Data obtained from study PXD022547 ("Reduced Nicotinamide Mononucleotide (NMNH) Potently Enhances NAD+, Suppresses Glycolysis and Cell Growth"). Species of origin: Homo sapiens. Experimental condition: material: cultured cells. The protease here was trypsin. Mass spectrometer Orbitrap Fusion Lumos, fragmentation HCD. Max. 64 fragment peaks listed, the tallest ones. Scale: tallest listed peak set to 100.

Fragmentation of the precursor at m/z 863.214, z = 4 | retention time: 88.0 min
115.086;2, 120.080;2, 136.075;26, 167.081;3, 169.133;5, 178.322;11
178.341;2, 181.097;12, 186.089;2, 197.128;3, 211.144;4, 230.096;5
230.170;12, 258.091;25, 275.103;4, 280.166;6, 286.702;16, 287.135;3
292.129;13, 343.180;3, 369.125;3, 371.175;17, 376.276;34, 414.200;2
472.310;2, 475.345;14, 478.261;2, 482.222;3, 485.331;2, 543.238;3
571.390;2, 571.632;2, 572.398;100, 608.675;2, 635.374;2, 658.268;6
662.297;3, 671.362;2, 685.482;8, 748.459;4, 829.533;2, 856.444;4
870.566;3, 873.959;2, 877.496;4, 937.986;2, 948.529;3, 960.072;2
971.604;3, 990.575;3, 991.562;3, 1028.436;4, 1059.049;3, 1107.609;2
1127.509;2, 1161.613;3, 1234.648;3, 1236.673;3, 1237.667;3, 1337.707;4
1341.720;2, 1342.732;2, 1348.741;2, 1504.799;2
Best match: YQPC(cam)LPSTQEDVINK(tmt)YLEATGQLPVK(tmt) 90%
Modified residues: carbamidomethylation on C4, a TMT 6/10/11-plex tag on K15 and a TMT 6/10/11-plex tag on K26 | Calculated monoisotopic mass: 3448.8318 Da | Intensity explained: 73% | Protein: Elongation factor G, mitochondrial (GFM1, Q96RP9) | Protein positions: 720-745
Peak identities:
136.075: immonium Y
169.133: int. PV-CO
186.089: int. GQ
197.128: int. PV
211.144: int. LP
230.096: int. PC(cam)-CO
230.170: tag ion
258.091: int. PC(cam)
275.103: b2-NH3
286.702: y3^2
287.135: int. TGQ
292.129: b2
371.175: b3-H2O
376.276: y1
414.200: int. PSTQ
472.310: int. NK(tmt)
475.345: y2
543.238: int. PSTQE
572.398: y3
635.374: int. NK(tmt)Y
658.268: int. PSTQED
662.297: b5
685.482: y4
748.459: int. INK(tmt)Y
870.566: y6
960.072: y13^2
971.604: y7